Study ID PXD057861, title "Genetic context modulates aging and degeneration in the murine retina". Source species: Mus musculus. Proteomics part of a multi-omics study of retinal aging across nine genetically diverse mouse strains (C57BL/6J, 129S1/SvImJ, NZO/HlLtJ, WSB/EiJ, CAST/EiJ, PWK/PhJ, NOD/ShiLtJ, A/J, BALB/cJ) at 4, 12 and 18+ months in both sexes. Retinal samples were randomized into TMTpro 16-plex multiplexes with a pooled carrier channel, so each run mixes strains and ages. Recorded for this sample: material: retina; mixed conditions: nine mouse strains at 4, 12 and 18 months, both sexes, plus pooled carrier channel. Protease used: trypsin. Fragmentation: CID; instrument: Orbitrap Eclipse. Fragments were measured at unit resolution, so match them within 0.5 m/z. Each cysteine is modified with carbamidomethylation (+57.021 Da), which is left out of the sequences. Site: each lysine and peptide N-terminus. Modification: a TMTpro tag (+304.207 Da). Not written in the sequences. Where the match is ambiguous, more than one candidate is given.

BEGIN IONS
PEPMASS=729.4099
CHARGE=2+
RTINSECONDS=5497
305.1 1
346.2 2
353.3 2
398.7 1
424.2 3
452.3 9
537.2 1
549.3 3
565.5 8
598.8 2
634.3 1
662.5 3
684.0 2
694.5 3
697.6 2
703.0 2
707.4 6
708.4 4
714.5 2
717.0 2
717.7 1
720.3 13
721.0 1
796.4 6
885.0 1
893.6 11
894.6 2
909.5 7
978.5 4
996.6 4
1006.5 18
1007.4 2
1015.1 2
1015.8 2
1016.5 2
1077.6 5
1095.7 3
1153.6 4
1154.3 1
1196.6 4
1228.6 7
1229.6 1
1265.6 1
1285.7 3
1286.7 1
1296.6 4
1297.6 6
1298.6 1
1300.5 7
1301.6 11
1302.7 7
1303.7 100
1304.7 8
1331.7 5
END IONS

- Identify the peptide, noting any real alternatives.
  FICALSVTSR 99%

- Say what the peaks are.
  549.3  y5
662.5  y6
893.6  y8
1006.5  y9
452.3  b1
565.5  b2
796.4  b4
909.5  b5
996.6  b6
1095.7  b7
1196.6  b8
707.4  b3-H2O
978.5  b6-H2O
1077.6  b7-H2O
424.2  a1
697.6  a3
720.3  prec-H2O 2+
894.6  y8 M+1
1007.4  y9 M+1

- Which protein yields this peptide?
  Hippocalcin-like protein 4 (Hpcal4, Q8BGZ1), residues 85 to 94.

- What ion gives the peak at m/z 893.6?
  That's y8 at m/z 893.6, in other words the last 8 residues (CALSVTSR), charge 1+.

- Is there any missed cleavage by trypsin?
  None.

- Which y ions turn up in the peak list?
  y5, y6, y8 and y9.